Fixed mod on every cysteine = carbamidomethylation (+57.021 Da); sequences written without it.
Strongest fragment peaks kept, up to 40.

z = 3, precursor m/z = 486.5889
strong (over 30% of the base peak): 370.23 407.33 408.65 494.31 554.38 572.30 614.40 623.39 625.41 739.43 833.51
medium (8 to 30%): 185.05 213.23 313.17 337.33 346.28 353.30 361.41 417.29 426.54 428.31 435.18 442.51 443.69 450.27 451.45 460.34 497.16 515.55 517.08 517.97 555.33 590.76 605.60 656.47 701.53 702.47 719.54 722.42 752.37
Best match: LVNTSGFNMSFLK
Confidence: confident
Calculated mass: 1456.7384 Da; Precursor error: +4.4 ppm; Bonds covered: 8 of 12; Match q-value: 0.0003; Stretches of unproven order: L1-V2, N3-T4, S5-G6, F11-L12
Peaks accounted for:
m/z 625.41: y5+
m/z 494.31: y4+
m/z 739.43: y6+
m/z 572.30: b6+
m/z 370.23: y6++
m/z 623.39: y11++
m/z 554.38: b6-H2O+
m/z 833.51: b8+
m/z 407.33: y3+
m/z 443.69: y7++
m/z 719.54: b7+
m/z 722.42: y6-NH3+
m/z 428.31: b4+
m/z 417.29: b8++
m/z 555.33: b6-H2O+ M+1
m/z 213.23: b2+
m/z 656.47: b12++
m/z 361.41: y6-H2O++

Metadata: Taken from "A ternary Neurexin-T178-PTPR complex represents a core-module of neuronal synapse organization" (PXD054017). Species in the dataset: Mus musculus and Rattus norvegicus. Experimental condition: material: brain membrane fraction; treatment: affinity purification with anti-CAC1E; method: Orbitrap Elite, CID top10. Digestion enzyme: trypsin. Fragmentation by CID. Fragment tolerance: 0.5 m/z.